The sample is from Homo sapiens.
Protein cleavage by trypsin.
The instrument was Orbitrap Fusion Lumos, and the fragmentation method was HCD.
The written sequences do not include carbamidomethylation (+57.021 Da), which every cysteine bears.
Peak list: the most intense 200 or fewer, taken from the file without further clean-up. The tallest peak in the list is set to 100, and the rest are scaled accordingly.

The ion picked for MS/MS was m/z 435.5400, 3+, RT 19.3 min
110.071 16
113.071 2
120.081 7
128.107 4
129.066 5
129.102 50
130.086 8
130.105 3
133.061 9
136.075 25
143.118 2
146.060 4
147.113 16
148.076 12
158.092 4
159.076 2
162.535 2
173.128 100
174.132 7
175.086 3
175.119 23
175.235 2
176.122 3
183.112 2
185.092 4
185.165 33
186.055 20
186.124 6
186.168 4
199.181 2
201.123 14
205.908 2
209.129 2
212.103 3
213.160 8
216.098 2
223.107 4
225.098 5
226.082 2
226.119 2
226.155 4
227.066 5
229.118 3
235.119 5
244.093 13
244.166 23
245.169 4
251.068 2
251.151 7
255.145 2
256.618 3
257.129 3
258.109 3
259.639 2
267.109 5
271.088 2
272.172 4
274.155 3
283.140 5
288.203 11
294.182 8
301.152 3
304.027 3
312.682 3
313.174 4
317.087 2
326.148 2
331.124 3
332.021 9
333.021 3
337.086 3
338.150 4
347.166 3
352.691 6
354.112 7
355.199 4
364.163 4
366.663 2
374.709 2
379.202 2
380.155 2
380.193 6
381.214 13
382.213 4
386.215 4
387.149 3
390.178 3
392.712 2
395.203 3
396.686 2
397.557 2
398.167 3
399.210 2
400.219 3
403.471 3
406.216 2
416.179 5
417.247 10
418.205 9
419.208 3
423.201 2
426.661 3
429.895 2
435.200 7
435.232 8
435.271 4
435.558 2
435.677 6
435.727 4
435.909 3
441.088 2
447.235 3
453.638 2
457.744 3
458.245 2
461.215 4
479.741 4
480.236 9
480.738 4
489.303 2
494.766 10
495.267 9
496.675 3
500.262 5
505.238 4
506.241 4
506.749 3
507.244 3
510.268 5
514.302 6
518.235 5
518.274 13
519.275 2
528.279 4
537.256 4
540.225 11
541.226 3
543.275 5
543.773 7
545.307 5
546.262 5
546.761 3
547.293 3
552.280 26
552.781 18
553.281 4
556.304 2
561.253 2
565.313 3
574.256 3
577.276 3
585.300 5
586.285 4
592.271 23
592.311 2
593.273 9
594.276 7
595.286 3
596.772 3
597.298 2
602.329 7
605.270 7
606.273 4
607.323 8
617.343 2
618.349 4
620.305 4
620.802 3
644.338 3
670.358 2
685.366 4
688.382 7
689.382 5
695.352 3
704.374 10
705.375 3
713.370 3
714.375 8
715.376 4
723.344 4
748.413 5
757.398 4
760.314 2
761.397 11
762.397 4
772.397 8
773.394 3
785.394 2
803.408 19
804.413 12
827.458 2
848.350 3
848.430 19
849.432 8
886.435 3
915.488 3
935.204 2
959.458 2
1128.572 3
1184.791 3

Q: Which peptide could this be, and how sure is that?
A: LHECYGQEIR
Conf.: 0.99
Not ruled out: nothing close

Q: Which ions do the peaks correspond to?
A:
mz,ion
136.075,Imm-Y
175.119,y1
110.071,Imm-H
540.225,b4
288.203,y2
417.247,y3
602.329,y5
251.151,b2
380.193,b3
545.307,y4
585.300,y5-NH3
528.279,y4-NH3
158.092,y1-NH3
400.219,y3-NH3
176.122,y1 13C
541.226,b4 13C
760.314,b6
209.129,y3++

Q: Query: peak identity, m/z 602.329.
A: The ion at m/z 602.329 is y5, corresponding to the last 5 residues (GQEIR), charge 1+.